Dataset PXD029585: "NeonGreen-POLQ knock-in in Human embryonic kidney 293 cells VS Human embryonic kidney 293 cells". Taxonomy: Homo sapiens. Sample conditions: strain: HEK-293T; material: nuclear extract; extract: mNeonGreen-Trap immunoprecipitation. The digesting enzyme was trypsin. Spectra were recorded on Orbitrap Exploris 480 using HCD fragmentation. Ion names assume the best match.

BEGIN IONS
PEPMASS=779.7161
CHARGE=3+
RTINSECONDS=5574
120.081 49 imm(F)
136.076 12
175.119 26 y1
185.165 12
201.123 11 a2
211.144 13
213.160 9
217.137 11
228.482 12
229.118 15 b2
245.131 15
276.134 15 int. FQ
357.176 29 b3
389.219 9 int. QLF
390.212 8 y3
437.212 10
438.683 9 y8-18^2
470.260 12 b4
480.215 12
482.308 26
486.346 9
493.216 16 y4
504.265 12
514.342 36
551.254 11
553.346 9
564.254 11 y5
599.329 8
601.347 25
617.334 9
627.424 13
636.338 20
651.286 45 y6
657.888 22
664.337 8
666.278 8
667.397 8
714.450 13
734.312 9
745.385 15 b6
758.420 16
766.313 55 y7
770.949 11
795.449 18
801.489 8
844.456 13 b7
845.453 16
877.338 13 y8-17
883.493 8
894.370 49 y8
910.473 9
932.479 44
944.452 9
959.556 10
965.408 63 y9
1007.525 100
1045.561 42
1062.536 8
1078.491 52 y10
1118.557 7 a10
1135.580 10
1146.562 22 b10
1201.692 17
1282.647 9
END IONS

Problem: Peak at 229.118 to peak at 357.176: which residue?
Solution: The observed gap, 128.058, agrees with the residue mass of glutamine (Q), 128.059.

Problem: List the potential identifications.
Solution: VEQLFQVMNGILAQDSACSQR
Probability: 0.99

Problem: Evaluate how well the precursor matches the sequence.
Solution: Calculation gives m/z 779.7157, hence an error of +0.5 ppm.

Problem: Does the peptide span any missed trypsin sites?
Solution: It has none.

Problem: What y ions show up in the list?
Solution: y1, y3, y4, y5, y6, y7, y8, y9 and y10.